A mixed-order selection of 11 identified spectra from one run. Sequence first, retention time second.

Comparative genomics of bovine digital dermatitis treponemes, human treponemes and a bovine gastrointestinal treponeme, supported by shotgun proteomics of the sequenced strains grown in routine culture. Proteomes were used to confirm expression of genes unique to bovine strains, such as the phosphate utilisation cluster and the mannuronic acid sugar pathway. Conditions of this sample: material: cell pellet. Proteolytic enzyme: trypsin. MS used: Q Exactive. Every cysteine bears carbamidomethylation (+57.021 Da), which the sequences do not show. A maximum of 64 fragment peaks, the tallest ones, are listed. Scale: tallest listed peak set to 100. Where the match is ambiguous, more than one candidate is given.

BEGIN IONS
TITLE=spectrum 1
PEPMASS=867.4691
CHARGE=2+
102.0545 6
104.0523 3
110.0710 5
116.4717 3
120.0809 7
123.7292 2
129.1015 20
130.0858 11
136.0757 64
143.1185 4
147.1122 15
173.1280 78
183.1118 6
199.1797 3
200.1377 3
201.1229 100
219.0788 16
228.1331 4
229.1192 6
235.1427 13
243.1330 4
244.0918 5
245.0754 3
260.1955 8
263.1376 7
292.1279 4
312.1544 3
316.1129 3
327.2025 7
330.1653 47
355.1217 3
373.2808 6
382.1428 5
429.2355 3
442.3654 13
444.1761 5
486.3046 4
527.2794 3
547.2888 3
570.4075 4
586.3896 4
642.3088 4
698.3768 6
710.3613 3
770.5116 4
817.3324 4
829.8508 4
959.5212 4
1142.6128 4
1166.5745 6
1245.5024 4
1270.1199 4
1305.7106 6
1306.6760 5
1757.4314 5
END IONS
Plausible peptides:
#1 SLEVYQDEALNVIIK (confidence 99%)
Assigned peaks:
102.0545	E immonium
129.1015	y1-H2O
130.0858	y1-NH3
136.0757	Y immonium
147.1122	y1
173.1280	a2
183.1118	b2-H2O
200.1377	int LN-CO
201.1229	b2
228.1331	int LN
229.1192	int EV
235.1427	int VY-CO
243.1330	int LE
244.0918	int QD
245.0754	int DE
260.1955	y2
263.1376	int VY
292.1279	int YQ
312.1544	b3-H2O
316.1129	int DEA
327.2025	int LNV
330.1653	b3
373.2808	y3
429.2355	b4
586.3896	y5
770.5116	y7
1305.7106	y11
Recorded at 67.7 min

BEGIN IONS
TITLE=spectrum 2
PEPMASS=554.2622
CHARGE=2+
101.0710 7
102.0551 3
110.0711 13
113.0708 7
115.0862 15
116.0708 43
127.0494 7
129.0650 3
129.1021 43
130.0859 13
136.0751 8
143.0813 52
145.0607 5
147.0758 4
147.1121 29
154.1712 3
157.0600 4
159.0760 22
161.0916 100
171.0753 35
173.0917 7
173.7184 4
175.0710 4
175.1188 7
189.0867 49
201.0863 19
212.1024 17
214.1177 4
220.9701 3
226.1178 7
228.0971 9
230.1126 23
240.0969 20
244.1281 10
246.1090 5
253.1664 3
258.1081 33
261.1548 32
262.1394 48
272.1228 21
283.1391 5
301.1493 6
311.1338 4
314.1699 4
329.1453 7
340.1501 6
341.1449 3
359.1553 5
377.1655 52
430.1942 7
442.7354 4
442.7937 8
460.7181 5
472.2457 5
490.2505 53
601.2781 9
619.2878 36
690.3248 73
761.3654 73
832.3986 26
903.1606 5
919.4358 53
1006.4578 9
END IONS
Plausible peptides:
#1 TSSAAAELDDK (confidence 99%)
Assigned peaks:
102.0551	E immonium
115.0862	int AA-CO
129.1021	y1-H2O
130.0859	y1-NH3
143.0813	int AA
147.0758	int SS-CO
147.1121	y1
157.0600	int SS-H2O
159.0760	int SA
161.0916	a2
171.0753	b2-H2O
173.0917	int AE-CO
175.0710	int SS
189.0867	b2
201.0863	int AE
212.1024	int SAA-H2O
214.1177	int AAA
228.0971	int SSA-H2O
230.1126	int SAA
244.1281	y2-H2O
246.1090	int SSA
258.1081	b3-H2O
262.1394	y2
272.1228	int AAE
301.1493	y5-H2O^2
314.1699	int AEL
329.1453	b4-H2O
359.1553	y3-H2O
377.1655	y3
472.2457	y4-H2O
490.2505	y4
601.2781	y5-H2O
619.2878	y5
690.3248	y6
761.3654	y7
832.3986	y8
919.4358	y9
1006.4578	y10
Recorded at 27.0 min

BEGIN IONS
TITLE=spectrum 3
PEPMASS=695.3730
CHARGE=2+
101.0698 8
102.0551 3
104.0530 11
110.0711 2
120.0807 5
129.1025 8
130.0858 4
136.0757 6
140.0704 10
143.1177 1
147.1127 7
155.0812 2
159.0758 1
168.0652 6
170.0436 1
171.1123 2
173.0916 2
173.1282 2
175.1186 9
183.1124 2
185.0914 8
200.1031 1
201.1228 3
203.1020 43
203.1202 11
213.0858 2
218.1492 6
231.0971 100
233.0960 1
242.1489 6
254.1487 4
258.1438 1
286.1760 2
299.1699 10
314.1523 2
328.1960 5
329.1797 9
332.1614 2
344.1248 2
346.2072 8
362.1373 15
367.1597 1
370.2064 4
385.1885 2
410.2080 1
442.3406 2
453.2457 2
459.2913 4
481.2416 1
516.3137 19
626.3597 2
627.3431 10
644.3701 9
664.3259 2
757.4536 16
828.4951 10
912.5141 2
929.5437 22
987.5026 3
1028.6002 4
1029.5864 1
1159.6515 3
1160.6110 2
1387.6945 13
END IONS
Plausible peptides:
#1 TEMVTALQGLQAK (confidence 99%)
Assigned peaks:
101.0698	Q immonium
102.0551	E immonium
104.0530	M immonium
129.1025	y1-H2O
130.0858	y1-NH3
143.1177	int GL-CO
147.1127	y1
155.0812	int TA-H2O
171.1123	int GL
173.0916	int TA
200.1031	int QA
201.1228	y2-NH3
203.1020	a2
213.0858	b2-H2O
218.1492	y2
231.0971	b2
242.1489	int LQ
286.1760	int TAL
299.1699	int LQG
314.1523	int MVT-H2O
328.1960	y3-H2O
329.1797	y3-NH3
332.1614	int MVT
344.1248	b3-H2O
346.2072	y3
362.1373	b3
370.2064	int ALQG
459.2913	y4
516.3137	y5
627.3431	y6-NH3
644.3701	y6
757.4536	y7
828.4951	y8
912.5141	y9-NH3
929.5437	y9
1028.6002	y10
1159.6515	y11
Recorded at 53.2 min

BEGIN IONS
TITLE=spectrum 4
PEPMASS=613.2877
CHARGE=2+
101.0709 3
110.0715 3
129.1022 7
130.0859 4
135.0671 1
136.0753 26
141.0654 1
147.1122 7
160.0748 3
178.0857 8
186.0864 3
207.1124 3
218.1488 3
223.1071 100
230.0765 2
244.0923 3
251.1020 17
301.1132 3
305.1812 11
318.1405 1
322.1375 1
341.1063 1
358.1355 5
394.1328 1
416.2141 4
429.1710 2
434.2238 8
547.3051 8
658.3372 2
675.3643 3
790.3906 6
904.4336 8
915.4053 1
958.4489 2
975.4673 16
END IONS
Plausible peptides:
#1 SYANDQLESAK (confidence 99%)
Assigned peaks:
101.0709	Q immonium
129.1022	y1-H2O
130.0859	y1-NH3
136.0753	Y immonium
147.1122	y1
186.0864	int AN
218.1488	y2
223.1071	a2
230.0765	int ND
244.0923	int DQ
251.1020	b2
301.1132	int AND
305.1812	y3
322.1375	b3
358.1355	int NDQ
416.2141	y4-H2O
429.1710	int ANDQ
434.2238	y4
547.3051	y5
658.3372	y6-NH3
675.3643	y6
790.3906	y7
904.4336	y8
958.4489	y9-NH3
975.4673	y9
Recorded at 30.4 min

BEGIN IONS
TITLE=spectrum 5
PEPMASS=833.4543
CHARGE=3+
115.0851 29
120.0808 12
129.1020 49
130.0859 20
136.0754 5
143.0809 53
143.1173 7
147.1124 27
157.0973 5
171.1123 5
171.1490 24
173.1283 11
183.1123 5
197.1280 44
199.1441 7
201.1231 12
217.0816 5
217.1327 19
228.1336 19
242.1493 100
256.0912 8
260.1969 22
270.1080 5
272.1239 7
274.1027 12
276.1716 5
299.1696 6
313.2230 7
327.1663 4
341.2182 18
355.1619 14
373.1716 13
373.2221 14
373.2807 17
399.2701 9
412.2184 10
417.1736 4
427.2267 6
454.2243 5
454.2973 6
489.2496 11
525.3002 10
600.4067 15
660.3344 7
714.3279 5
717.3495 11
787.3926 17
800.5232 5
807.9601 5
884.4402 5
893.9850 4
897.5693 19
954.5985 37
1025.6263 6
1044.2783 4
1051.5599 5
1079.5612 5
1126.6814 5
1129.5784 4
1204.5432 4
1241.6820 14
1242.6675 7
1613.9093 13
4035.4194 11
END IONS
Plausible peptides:
#1 AAVVGDTVGDPFKDTAGPSINILIK (confidence 99%)
Assigned peaks:
115.0851	a2
120.0808	F immonium
129.1020	y1-H2O
130.0859	y1-NH3
143.0809	b2
143.1173	int AV-CO
147.1124	y1
157.0973	int VG
171.1123	int AV
171.1490	int VV-CO
173.1283	int TV-CO
183.1123	int TV-H2O
199.1441	int VV
201.1231	int TV
217.0816	int DT
228.1336	int IN
242.1493	b3
256.0912	int GDT-H2O
260.1969	y2
270.1080	int GDP
272.1239	int VGD
274.1027	int GDT
276.1716	int FK
313.2230	a4
327.1663	int TAGP
341.2182	b4
373.1716	int VGDT
373.2221	int PFK
373.2807	y3
412.2184	int PSIN
417.1736	int GDPF
525.3002	int PSINI
600.4067	y5
660.3344	int PFKDTA
800.5232	y7
884.4402	b19-H2O^2
897.5693	y8
954.5985	y9
1025.6263	y10
1079.5612	y21^2
1126.6814	y11
1613.9093	y15
Recorded at 67.3 min

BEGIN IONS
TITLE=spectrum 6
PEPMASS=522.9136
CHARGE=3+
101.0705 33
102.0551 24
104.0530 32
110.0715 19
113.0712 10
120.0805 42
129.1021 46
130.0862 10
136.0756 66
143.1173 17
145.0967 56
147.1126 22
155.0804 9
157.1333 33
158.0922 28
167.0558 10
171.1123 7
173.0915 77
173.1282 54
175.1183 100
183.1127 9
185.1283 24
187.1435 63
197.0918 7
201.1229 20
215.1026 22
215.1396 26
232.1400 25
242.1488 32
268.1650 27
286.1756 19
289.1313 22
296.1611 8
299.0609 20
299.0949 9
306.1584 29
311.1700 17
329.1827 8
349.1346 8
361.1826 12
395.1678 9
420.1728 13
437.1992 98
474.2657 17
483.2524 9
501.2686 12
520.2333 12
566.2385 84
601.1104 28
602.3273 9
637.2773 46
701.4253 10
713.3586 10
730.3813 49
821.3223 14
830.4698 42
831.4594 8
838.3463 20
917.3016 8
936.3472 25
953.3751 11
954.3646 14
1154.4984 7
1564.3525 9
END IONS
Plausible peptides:
#1 TAIQSIDSNAEMMR (confidence 99%)
Assigned peaks:
101.0705	Q immonium
102.0551	E immonium
104.0530	M immonium
145.0967	a2
155.0804	b2-H2O
157.1333	int AI-CO
158.0922	y1-NH3
173.0915	b2
173.1282	int SI-CO
175.1183	y1
183.1127	int SI-H2O
185.1283	int AI
201.1229	int SI
242.1488	int IQ
268.1650	b3-H2O
286.1756	b3
289.1313	y2-NH3
306.1584	y2
311.1700	int IQS-H2O
329.1827	int IQS
420.1728	y3-NH3
437.1992	y3
483.2524	b5-H2O
501.2686	b5
566.2385	y4
637.2773	y5
821.3223	y7-NH3
838.3463	y7
936.3472	y8-NH3
953.3751	y8
Recorded at 47.6 min

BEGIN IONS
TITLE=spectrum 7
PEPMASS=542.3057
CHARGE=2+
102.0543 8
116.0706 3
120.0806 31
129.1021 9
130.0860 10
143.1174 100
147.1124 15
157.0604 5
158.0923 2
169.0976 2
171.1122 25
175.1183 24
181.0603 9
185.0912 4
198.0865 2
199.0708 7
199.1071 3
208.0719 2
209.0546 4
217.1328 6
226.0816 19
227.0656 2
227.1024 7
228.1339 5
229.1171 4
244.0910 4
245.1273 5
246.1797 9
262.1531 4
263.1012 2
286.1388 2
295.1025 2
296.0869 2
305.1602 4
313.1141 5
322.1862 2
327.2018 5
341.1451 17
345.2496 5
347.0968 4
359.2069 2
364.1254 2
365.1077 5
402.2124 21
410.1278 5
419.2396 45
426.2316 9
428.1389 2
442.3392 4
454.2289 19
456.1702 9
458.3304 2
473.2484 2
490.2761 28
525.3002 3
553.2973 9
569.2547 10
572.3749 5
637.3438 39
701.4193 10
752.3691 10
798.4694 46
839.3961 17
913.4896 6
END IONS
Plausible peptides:
#1 GIDPENIVVK (confidence 99%)
Assigned peaks:
102.0543	E immonium
129.1021	y1-H2O
130.0860	y1-NH3
143.1174	a2
147.1124	y1
171.1122	b2
246.1797	y2
286.1388	b3
327.2018	int NIV
341.1451	int PEN
345.2496	y3
454.2289	int PENI
456.1702	int DPEN
458.3304	y4
553.2973	int PENIV
572.3749	y5
701.4193	y6
798.4694	y7
913.4896	y8
Recorded at 47.8 min

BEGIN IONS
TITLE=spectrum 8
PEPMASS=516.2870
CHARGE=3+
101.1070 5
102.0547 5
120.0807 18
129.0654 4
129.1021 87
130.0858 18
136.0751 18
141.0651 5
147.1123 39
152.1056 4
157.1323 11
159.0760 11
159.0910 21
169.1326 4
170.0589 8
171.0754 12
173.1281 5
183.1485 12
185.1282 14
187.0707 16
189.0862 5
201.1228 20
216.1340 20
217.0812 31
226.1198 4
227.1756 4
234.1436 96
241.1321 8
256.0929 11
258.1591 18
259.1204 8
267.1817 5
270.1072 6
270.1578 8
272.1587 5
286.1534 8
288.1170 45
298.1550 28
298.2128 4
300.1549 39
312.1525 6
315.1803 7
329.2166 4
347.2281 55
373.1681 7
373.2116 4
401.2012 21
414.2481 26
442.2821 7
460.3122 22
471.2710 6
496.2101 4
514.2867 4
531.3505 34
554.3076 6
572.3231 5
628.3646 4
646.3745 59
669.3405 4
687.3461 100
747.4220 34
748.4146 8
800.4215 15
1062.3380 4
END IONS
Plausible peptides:
#1 KWVGTDLTDALLSK (confidence 99%)
Assigned peaks:
101.1070	a1
129.1021	y1-H2O
130.0858	y1-NH3
141.0651	int GT-H2O
147.1123	y1
157.1323	int AL-CO
159.0760	int GT
159.0910	W immonium
173.1281	int LS-CO
185.1282	int AL
187.0707	int DA
189.0862	int TD-CO
201.1228	int LS
216.1340	y2-H2O
217.0812	int TD
227.1756	int LL
234.1436	y2
258.1591	int WV-CO
270.1072	int TDA-H2O
286.1534	int WV
288.1170	int TDA
298.1550	b2-NH3
298.2128	int ALL
300.1549	int DAL
315.1803	b2
329.2166	y3-H2O
347.2281	y3
373.1681	int VGTD
401.2012	int LTDA
414.2481	b3
460.3122	y4
471.2710	b4
531.3505	y5
554.3076	b5-H2O
572.3231	b5
628.3646	y6-H2O
646.3745	y6
669.3405	b6-H2O
687.3461	b6
747.4220	y7
800.4215	b7
Recorded at 61.8 min

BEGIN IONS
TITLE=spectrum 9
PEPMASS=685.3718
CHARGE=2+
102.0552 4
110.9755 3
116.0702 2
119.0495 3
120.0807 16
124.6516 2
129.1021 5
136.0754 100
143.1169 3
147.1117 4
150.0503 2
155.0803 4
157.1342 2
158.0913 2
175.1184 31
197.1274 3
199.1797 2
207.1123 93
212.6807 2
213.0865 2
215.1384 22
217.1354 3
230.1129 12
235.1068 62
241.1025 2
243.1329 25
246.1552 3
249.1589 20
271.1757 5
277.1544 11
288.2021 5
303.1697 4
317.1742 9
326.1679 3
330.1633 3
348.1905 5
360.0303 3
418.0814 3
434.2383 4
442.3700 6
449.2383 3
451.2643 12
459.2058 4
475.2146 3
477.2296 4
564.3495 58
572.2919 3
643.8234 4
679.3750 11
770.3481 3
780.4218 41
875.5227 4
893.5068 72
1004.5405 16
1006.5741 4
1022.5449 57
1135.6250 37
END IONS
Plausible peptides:
#1 AYIELTDIYLR (confidence 99%)
Assigned peaks:
102.0552	E immonium
136.0754	Y immonium
158.0913	y1-NH3
175.1184	y1
197.1274	int LT-H2O
207.1123	a2
215.1384	int LT
235.1068	b2
243.1329	int IE
249.1589	int YI-CO
271.1757	y2-NH3
277.1544	int YI
288.2021	y2
330.1633	int LTD
348.1905	b3
434.2383	y3-NH3
449.2383	a4
451.2643	y3
459.2058	int ELTD
477.2296	b4
564.3495	y4
679.3750	y5
780.4218	y6
893.5068	y7
1004.5405	y8-H2O
1022.5449	y8
1135.6250	y9
Recorded at 67.8 min

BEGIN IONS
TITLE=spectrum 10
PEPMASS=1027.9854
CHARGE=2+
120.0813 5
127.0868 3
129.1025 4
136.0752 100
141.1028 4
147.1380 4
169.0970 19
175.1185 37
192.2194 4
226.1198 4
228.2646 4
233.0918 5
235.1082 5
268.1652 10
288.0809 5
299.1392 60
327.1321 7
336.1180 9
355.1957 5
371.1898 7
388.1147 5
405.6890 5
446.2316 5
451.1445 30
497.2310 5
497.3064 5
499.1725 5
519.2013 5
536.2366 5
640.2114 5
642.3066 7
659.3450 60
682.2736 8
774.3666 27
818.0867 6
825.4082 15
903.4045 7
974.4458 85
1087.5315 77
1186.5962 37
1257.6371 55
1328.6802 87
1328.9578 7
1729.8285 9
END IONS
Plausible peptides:
#1 YYGDDIAAVIAEDNVAAER (confidence 99%)
Assigned peaks:
136.0752	Y immonium
175.1185	y1
288.0809	int GDD
299.1392	a2
327.1321	b2
336.1180	int YGD
371.1898	int DIAA
446.2316	y4
451.1445	int YGDD
499.1725	b4
642.3066	y6-NH3
659.3450	y6
774.3666	y7
903.4045	y8
974.4458	y9
1087.5315	y10
1186.5962	y11
1257.6371	y12
1328.6802	y13
Recorded at 68.1 min

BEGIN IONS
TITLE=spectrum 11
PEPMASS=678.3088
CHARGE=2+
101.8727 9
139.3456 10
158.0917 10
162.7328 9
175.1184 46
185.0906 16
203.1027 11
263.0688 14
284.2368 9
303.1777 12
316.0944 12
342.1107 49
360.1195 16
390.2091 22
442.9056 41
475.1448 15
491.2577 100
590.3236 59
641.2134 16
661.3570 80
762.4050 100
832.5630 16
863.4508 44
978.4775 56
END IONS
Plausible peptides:
#1 ETM[Oxidation]DTTAVTSQR (confidence 99%)
Assigned peaks:
158.0917	y1-NH3
175.1184	y1
203.1027	a2
263.0688	int M[Oxidation]D
303.1777	y2
360.1195	b3-H2O
390.2091	y3
475.1448	b4-H2O
491.2577	y4
590.3236	y5
661.3570	y6
762.4050	y7
863.4508	y8
978.4775	y9
Recorded at 24.2 min